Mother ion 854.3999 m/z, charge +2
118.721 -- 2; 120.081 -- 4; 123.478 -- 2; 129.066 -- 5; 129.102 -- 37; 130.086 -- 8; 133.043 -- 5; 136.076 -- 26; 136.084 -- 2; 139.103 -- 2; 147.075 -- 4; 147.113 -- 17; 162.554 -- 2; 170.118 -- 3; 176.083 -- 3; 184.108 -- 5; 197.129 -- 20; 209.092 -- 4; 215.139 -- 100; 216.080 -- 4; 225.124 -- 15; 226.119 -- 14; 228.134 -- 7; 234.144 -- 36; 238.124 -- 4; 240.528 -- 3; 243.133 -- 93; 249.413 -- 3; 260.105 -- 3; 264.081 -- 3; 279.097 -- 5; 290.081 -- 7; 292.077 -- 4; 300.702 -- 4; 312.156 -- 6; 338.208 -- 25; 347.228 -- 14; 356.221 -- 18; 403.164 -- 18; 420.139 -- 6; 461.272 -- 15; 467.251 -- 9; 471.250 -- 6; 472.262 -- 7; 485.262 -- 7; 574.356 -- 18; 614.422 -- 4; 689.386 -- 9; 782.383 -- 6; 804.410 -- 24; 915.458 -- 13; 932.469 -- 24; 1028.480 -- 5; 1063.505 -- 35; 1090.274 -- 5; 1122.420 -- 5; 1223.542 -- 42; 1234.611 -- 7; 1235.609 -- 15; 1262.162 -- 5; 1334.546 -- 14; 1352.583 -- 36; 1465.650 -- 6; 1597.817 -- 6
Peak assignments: y1-H2O = 129.102, y1-NH3 = 130.086, immonium C(cam) = 133.043, y1 = 147.113, a2 = 215.139, b2-H2O = 225.124, int. LN = 228.134, y2 = 234.144, b2 = 243.133, int. MQ = 260.105, int. EC(+57.02) = 290.081, int. C(+57.02)M = 292.077, b3-H2O = 338.208, y3 = 347.228, b3 = 356.221, int. LEC(+57.02) = 403.164, int. C(+57.02)MQ = 420.139, y4 = 461.272, b4-H2O = 467.251, b4 = 485.262, y5 = 574.356, y6 = 689.386, y7 = 804.410, y8 = 932.469, y9 = 1063.505, y10 = 1223.542, y11 = 1352.583, y12 = 1465.650
Peptide candidates:
1. EILEC(+57.02)MQDDLNISK, very strong, 99%
Chemical formula: C70H118N18O27S2
Error: -0.2 ppm
Matched intensity: 74%
Backbone bonds with an ion: 12 of 13

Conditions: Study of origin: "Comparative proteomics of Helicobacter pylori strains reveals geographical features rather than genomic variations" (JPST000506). Conditions of this sample: organism: Helicobacter pylori. Protease for the digest: trypsin.